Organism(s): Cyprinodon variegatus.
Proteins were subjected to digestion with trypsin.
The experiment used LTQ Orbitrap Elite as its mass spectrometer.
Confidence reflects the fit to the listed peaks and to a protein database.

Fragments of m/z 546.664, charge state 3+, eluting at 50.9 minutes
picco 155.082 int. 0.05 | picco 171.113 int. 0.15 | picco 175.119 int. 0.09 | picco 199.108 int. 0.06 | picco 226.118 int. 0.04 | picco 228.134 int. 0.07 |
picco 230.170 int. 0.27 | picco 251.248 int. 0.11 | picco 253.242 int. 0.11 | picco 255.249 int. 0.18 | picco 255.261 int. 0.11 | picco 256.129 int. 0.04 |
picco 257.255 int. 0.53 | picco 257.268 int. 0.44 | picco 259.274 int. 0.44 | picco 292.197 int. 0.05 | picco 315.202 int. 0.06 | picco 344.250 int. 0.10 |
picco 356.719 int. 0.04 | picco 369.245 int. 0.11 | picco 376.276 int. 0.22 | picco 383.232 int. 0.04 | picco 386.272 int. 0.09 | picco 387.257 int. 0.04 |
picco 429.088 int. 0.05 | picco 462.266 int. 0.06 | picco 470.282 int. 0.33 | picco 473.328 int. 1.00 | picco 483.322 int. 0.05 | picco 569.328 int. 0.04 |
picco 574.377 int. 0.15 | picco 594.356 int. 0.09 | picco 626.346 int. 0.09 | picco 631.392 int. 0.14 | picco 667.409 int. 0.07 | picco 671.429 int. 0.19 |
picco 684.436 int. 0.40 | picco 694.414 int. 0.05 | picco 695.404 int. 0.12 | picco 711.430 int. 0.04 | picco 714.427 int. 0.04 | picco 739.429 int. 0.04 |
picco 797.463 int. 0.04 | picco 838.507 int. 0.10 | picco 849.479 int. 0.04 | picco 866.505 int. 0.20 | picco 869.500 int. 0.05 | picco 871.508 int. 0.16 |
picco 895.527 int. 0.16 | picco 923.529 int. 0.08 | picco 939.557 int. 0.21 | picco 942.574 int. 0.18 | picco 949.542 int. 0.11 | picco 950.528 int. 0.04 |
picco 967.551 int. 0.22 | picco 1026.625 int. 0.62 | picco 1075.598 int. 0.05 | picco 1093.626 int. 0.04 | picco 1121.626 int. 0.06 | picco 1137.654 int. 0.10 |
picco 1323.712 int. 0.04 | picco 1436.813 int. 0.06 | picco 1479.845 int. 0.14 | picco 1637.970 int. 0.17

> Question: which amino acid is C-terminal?
Lysine (K).

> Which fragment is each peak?
230.17  cleaved tag
256.13  internal-TPG
356.72  b4^2+
376.28  y1
386.27  b1
473.33  y2
483.32  b2
569.33  y9-18^2+
574.38  y3
594.36  b3-17
671.43  y4
694.41  b4-18
695.40  b4-17
838.51  a6
849.48  b6-17
866.51  b6
939.56  a7
949.54  b7-18
950.53  b7-17
967.55  b7
1137.65  y9-18
1637.97  parent

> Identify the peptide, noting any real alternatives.
1. (+229.16)-RPQTPGTPTPK(+229.16) (prob. 99%)

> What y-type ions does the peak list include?
y1, y2, y3 and y4.